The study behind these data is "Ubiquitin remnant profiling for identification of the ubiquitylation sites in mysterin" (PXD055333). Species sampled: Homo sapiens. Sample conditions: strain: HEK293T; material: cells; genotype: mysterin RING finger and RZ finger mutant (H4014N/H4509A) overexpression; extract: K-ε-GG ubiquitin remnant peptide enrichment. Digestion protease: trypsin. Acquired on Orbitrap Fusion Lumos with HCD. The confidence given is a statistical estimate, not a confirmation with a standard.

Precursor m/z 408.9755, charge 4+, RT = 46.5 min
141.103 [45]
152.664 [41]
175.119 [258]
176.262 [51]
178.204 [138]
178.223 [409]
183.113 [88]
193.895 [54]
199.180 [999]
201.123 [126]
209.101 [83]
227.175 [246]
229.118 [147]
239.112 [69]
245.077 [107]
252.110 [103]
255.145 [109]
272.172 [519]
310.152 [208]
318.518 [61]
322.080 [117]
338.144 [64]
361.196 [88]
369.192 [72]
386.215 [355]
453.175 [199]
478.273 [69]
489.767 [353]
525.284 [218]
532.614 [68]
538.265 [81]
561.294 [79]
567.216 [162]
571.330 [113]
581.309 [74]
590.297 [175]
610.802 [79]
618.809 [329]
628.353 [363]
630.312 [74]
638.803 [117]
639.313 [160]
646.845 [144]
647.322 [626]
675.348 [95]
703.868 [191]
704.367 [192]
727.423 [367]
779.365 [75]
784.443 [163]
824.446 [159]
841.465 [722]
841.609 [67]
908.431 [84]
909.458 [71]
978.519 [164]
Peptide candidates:
1) IILDEAHNVK[GG]NPR - 0.99
Calculated monoisotopic mass: 1631.8744 Da
Mass error: -0.9 ppm
Matched intensity: 66%
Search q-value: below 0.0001
From protein: Transcription termination factor 2 (TTF2, Q9UNY4)
Organism: Homo sapiens
Precursor neutral mass: 1631.873 Da
Order taken from the database: D4-E5
Identified fragments: 175.119: y1, 199.180: a2, 201.123: int. LD-CO, 209.101: int. AH, 227.175: b2, 229.118: int. LD, 245.077: int. DE, 252.110: int. HN, 255.145: y2-NH3, 272.172: y2, 338.144: int. EAH, 369.192: y3-NH3, 386.215: y3, 453.175: int. DEAH, 489.767: y7++, 525.284: y8++, 628.353: y4, 638.803: y10-NH3++, 647.322: y10++, 703.868: y11++, 704.367: y11++ iso1, 727.423: y5, 824.446: y6-NH3, 841.465: y6, 978.519: y7